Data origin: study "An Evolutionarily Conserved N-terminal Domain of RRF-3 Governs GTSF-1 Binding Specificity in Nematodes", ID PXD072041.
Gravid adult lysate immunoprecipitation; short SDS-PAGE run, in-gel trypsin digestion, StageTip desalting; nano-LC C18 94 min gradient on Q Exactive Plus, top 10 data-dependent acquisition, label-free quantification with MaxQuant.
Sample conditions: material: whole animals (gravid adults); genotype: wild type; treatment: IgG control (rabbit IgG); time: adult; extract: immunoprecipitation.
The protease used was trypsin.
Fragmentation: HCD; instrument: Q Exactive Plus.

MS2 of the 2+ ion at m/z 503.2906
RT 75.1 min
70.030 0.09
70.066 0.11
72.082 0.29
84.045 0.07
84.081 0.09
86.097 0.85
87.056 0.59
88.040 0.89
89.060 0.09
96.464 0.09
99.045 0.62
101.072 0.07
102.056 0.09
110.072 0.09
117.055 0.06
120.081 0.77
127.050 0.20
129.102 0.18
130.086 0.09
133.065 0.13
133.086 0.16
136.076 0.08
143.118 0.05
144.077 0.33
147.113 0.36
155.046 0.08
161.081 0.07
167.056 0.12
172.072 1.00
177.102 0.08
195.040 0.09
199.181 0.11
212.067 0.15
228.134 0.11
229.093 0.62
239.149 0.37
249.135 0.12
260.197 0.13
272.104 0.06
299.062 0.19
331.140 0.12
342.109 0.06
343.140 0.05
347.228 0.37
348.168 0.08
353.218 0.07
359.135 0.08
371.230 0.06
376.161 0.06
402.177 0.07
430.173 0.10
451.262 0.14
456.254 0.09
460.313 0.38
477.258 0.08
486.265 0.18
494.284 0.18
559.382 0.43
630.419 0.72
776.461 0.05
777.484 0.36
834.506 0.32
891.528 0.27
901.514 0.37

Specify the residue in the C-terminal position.
Lysine, symbol K.

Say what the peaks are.
  72.082 imm V
  84.081 imm K-NH3
  86.097 imm L/I
  87.056 a1+
  120.081 imm F
  129.102 y1-H2O+
  130.086 y1-NH3+
  144.077 a2+
  147.113 y1+
  155.046 b2-NH3+
  172.072 b2+
  212.067 b3-NH3+
  229.093 b3+
  260.197 y2+
  347.228 y3+
  348.168 a4+
  359.135 b4-NH3+
  371.230 int(AVIS)
  376.161 b4+
  430.173 b5-NH3+
  460.313 y4+
  494.284 prec-H2O++
  559.382 y5+
  630.419 y6+
  777.484 y7+
  834.506 y8+
  891.528 y9+

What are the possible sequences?
NGGFAVISIK
Posterior probability: 0.99
Could also be: none in contention

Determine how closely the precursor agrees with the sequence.
Error +1.2 ppm vs. calculated m/z 503.2900.

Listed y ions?
y1, y2, y3, y4, y5, y6, y7, y8 and y9.

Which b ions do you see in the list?
b2, b3 and b4.